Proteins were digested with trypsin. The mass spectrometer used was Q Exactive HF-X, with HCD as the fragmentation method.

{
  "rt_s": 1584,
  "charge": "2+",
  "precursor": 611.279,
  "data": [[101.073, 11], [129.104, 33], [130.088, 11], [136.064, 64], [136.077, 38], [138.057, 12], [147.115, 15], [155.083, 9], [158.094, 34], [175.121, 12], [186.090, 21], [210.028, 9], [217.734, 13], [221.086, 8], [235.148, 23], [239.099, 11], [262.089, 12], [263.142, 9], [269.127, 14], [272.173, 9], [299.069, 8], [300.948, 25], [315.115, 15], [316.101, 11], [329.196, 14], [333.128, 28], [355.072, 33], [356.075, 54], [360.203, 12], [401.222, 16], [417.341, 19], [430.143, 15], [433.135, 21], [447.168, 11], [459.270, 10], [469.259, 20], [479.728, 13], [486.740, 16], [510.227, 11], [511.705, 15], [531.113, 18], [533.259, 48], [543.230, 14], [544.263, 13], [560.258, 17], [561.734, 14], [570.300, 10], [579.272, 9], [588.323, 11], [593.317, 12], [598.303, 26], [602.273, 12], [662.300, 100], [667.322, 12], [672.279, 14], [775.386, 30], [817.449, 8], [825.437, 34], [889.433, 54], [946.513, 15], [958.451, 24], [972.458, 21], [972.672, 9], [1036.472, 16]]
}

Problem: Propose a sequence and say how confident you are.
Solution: NAM[Oxidation]NIEGM[Oxidation]GPR (99%)

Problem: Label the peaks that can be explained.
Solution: a2 158.094, y1 175.121, b2 186.090, internal-GM[Oxidation]G 262.089, b3-CH4SO 269.127, y2 272.173, b3-H2O 315.115, b3-NH3 316.101, y3 329.196, b3 333.128, b4-NH3 430.143, b4 447.168, y5-CH4SO 469.259, y9-NH3^2 510.227, y5 533.259, b5-NH3 543.230, b5 560.258, y6-CH4SO 598.303, precursor-H2O^2 602.273, y6 662.300, b6-NH3 672.279, y7 775.386, y8-CH4SO 825.437, y8 889.433, y9 1036.472

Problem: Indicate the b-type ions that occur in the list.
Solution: b2, b3, b4 and b5.